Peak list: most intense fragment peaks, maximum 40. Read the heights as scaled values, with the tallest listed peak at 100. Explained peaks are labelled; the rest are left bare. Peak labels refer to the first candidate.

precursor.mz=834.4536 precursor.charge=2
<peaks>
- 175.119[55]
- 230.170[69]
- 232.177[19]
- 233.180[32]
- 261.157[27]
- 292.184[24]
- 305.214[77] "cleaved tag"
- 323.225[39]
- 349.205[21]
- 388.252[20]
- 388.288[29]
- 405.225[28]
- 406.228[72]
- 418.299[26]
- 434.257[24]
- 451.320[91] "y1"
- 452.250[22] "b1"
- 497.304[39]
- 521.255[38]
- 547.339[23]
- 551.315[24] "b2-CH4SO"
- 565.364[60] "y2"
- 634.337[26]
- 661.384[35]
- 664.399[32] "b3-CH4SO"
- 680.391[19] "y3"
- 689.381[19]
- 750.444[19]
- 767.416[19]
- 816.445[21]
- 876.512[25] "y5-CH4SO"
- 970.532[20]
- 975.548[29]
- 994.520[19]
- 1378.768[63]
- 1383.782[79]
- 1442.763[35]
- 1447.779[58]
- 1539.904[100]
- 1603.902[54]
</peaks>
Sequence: [+304.2071]-M[+15.9949]YLM[+15.9949]LDNK[+304.2071]
ID confidence: good
Elemental formula: C61[13C]14H124N12[15N]4O21S2
Theoretical neutral mass: 1666.8919 Da
Precursor mass error: +0.4 ppm
Backbone bonds with an ion: 4 of 7
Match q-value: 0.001
Protein's organism: Homo sapiens
Measured neutral mass: 1666.893 Da
Residues whose order the peaks leave open: Y2-L5

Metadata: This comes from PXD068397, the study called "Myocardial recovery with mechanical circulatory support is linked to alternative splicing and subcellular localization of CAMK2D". The sample comes from Homo sapiens. The proteins underwent trypsin digestion. Instrument for these spectra: Q Exactive HF-X. These are deconvoluted peaks, so an ion of higher charge, the precursor included, can appear at its 1+ m/z.